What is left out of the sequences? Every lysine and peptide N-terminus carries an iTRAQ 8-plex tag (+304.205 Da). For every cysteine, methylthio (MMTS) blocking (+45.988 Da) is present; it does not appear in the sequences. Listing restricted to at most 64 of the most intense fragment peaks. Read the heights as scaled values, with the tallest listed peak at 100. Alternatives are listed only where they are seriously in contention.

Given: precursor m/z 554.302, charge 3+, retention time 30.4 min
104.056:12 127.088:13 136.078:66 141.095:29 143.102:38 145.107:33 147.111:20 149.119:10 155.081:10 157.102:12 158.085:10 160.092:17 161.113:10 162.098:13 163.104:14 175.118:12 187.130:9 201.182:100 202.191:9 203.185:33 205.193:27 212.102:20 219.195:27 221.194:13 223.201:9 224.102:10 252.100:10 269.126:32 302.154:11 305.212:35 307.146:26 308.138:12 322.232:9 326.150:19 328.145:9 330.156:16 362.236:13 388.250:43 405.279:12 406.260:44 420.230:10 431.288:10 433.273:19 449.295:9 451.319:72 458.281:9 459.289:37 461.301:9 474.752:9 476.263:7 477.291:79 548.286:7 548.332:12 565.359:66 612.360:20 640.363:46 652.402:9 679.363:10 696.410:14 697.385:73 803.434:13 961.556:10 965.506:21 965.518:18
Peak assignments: y1 +K at 451.319, y2 +N at 565.359, y3 +M at 696.410, b1 +T at 406.260, b2 +A at 477.291, b3 +Y at 640.363, b4 +G at 697.385, b7 +PNG at 965.506, y2-NH3 at 548.332, b2-H2O at 459.289, b4-H2O at 679.363, a2 at 449.295, a3 at 612.360, int GPN at 269.126, int GPNG at 326.150, imm Y at 136.078, cleaved tag at 305.212
Peptide: TAYGPNGMNK
Posterior probability: 99%
Mods: only the fixed ones | Monoisotopic mass: 1659.8864 Da | Matched intensity: 45% | Cleavages seen: 7 of 9 | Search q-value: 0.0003 | Protein match: T-complex protein 1 subunit theta (CCT8, P50990) | Position in protein: 45-54 | Organism: Homo sapiens | Precursor neutral mass: 1659.884 Da

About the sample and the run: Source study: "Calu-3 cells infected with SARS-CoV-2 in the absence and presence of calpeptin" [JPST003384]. Species of origin: Homo sapiens. Experimental condition: strain: Calu-3; material: cells. enzyme=trypsin. Spectra from TripleTOF 5600.